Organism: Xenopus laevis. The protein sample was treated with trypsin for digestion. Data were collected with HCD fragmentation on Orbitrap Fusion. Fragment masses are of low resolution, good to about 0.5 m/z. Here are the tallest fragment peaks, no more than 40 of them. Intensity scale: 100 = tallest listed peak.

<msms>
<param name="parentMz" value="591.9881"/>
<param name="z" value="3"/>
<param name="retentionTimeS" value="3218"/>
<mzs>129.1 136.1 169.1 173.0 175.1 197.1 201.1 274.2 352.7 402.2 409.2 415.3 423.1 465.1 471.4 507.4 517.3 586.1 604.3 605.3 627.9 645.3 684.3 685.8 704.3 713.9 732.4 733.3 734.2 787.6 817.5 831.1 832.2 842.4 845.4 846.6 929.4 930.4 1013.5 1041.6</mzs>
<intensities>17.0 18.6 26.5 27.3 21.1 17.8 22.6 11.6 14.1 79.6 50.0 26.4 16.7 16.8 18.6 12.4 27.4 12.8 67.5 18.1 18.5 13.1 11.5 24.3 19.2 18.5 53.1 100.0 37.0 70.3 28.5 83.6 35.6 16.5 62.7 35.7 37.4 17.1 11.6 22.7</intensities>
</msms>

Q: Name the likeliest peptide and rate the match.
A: LSFVRELPVESDGAVR
Conf.: 99%

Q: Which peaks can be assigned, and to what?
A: 175.1 -> y1; 274.2 -> y2; 402.2 -> y4; 517.3 -> y5; 604.3 -> y6; 733.3 -> y7; 929.4 -> y9; 465.1 -> y9(2+); 713.9 -> y13(2+); 787.6 -> y14(2+); 831.1 -> y15(2+); 201.1 -> b2; 732.4 -> b6; 845.4 -> b7; 423.1 -> b7(2+); 1041.6 -> b9; 817.5 -> a7; 173.0 -> a2 or y3(2+); 605.3 -> y6 13C; 734.2 -> y7 13C; 846.6 -> b7 13C; 930.4 -> y9 13C

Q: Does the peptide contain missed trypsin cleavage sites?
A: Cleavage did not occur after R5; the total is 1.